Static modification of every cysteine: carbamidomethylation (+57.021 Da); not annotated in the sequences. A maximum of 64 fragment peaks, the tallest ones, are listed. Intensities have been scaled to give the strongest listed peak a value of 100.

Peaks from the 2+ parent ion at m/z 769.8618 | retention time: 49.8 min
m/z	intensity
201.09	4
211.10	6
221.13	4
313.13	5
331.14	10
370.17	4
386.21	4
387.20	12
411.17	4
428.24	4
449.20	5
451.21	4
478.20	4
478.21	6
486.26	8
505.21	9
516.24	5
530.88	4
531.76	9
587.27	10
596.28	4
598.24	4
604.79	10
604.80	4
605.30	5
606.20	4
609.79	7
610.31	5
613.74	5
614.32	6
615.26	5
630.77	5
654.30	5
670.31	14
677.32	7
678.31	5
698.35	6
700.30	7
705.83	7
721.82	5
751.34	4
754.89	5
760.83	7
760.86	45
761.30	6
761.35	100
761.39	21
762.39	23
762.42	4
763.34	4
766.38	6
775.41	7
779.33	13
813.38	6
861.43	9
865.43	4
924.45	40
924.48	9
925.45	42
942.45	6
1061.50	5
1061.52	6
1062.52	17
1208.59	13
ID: QAMFHYFQVPDR
Reliability: very high
Modified residues: none
Formula: C71H99N19O18S
Mass error: -3.0 ppm
Backbone bonds with an ion: 9 of 11
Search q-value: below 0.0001
Precursor neutral mass: 1537.709 Da
Order not shown by the fragments: P10-R12
Peaks accounted for: 387.20 is y3; 486.26 is y4; 614.32 is y5; 761.39 is y6; 924.45 is y7; 1061.52 is y8; 1208.59 is y9; 604.80 is y9^2; 670.31 is y10^2; 705.83 is y11^2; 331.14 is b3; 478.21 is b4; 370.17 is y3-17; 596.28 is y9-17^2; 598.24 is b5-17; 761.30 is b6-17; 760.86 is precursor-18^2; 761.35 is precursor-17^2; 605.30 is y9^2 isotope; 925.45 is y7 isotope

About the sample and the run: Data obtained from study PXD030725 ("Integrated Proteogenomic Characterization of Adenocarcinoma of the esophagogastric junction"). Sample from Homo sapiens. Sample conditions: material: esophagogastric junction tissue. The proteins were cleaved with trypsin. Instrument = autoflex.